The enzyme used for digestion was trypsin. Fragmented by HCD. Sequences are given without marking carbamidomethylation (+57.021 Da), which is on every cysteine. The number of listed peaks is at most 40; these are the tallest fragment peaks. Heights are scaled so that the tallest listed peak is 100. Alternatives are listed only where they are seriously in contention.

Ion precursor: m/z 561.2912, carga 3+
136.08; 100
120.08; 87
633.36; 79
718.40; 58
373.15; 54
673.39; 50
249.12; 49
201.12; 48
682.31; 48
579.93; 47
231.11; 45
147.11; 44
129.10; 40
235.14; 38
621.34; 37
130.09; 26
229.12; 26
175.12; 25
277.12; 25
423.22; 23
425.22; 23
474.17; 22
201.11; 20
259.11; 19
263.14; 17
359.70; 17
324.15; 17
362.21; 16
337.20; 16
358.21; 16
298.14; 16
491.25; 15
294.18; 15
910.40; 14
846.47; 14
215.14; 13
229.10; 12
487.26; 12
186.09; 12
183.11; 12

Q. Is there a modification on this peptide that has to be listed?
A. No, there is none to report.

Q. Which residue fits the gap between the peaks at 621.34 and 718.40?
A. The two peaks differ by 97.06; this matches proline (P), residue mass 97.05.

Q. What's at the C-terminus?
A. That is lysine (K).

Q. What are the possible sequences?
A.
1) YVVEVDTSAPPMVFK, high

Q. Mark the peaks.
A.
136.08	Imm-Y
120.08	Imm-F
718.40	y6
147.11	y1
129.10	y1-H2O
235.14	a2
621.34	y5
130.09	y1-NH3
425.22	int PPMV
263.14	b2
359.70	y6(2+)
362.21	b3
491.25	b4
294.18	y2

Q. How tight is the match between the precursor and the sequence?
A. m/z calculated: 561.2884. Resulting error: +5.0 ppm.

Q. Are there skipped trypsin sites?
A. No missed sites.

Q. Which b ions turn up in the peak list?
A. b2, b3 and b4.